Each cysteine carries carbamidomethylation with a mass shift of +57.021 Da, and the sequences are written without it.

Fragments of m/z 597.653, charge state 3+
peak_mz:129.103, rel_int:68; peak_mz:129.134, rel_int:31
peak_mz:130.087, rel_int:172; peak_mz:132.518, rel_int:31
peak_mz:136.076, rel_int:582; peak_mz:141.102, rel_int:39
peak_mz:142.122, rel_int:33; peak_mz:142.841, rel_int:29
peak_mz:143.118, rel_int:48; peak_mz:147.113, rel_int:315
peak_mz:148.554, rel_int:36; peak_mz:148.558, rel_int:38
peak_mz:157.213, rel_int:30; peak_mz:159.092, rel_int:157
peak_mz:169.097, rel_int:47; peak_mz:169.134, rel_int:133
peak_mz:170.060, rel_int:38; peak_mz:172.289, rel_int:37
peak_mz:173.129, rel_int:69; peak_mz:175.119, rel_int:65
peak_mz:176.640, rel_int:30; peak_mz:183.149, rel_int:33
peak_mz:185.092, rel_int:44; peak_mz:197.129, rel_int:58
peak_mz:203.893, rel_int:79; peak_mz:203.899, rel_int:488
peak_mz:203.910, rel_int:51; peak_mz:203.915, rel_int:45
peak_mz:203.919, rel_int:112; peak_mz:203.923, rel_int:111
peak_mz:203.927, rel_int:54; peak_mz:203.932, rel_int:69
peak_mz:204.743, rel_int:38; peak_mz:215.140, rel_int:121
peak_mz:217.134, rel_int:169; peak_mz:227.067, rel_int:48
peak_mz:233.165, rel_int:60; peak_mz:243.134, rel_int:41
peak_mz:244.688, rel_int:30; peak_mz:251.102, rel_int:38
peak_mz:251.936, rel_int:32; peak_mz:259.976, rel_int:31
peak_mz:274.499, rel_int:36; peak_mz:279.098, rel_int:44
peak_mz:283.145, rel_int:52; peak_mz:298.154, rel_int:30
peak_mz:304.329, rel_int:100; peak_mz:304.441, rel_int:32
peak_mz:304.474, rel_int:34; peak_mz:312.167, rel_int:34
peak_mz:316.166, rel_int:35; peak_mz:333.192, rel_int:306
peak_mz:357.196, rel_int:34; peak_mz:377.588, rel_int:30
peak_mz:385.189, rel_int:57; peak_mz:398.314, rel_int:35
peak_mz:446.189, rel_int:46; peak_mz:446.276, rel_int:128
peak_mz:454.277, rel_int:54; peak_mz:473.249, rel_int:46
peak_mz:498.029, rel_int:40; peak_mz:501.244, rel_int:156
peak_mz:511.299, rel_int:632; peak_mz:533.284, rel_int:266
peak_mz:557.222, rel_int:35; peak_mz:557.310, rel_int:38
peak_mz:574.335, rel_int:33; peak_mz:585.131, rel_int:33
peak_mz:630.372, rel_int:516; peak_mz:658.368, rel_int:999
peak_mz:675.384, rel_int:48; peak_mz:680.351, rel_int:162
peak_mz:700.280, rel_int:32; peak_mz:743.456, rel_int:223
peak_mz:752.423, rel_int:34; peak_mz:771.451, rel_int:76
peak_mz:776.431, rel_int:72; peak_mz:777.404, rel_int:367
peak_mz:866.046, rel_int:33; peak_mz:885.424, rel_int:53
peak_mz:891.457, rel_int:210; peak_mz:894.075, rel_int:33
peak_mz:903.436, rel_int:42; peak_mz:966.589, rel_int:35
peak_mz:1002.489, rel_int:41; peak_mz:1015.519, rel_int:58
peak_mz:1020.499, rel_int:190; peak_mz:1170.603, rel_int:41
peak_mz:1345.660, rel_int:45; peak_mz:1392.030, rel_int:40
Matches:
1) RSPLGFLEDTTQIWK | 99%
Modified residues: none
Chemical formula: C82H127N21O24
Explained intensity: 47%
Annotation: [(147.113, "y1"), (333.192, "y2"), (446.276, "y3"), (574.335, "y4"), (675.384, "y5"), (776.431, "y6"), (891.457, "y7"), (1020.499, "y8"), (454.277, "b4"), (511.299, "b5"), (658.368, "b6"), (771.451, "b7"), (1015.519, "b9"), (129.103, "y1-H2O"), (130.087, "y1-NH3"), (316.166, "y2-NH3"), (557.310, "y4-NH3"), (1002.489, "y8-H2O"), (630.372, "a6"), (743.456, "a7"), (446.189, "internal-DTTQ"), (159.092, "imm. W")]

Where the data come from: The enzyme used for digestion was trypsin. MS instrument: Q Exactive.